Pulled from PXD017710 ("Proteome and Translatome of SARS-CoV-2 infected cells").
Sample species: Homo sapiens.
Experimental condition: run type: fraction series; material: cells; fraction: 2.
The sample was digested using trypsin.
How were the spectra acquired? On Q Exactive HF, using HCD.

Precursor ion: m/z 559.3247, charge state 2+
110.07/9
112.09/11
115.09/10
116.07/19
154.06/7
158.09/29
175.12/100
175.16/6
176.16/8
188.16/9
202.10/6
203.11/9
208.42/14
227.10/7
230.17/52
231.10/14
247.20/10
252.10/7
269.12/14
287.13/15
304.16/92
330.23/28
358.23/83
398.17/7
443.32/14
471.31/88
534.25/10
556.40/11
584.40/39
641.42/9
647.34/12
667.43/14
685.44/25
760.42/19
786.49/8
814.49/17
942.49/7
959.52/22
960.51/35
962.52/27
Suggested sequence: [+229.1629]-QLITEER, probability 99%
PTMs: a TMT 6/10/11-plex tag on the N-terminus
Molecular formula: C45[13C]4H85N12[15N]O16
Calculated mass: 1116.6342 Da
Error: +0.6 ppm
Matched intensity: 74%
Bonds covered: 6 of 6
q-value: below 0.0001
Protein match: Dipeptidyl peptidase 4 (DPP4, P27487)
Protein positions: 141-147
Order not shown by the fragments: none
Assigned peaks:
- y(1), 175.12
- y(2), 304.16
- y(4), 534.25
- y(5), 647.34
- y(6), 760.42
- b(1), 358.23
- b(2), 471.31
- b(3), 584.40
- b(4), 685.44
- b(5), 814.49
- y(1)-NH3, 158.09
- y(2)-NH3, 287.13
- b(4)-H2O, 667.43
- a(1), 330.23
- a(2), 443.32
- a(3), 556.40
- a(5), 786.49
- TE internal, 231.10
- imm R-NH3, 112.09
- intact tag, 230.17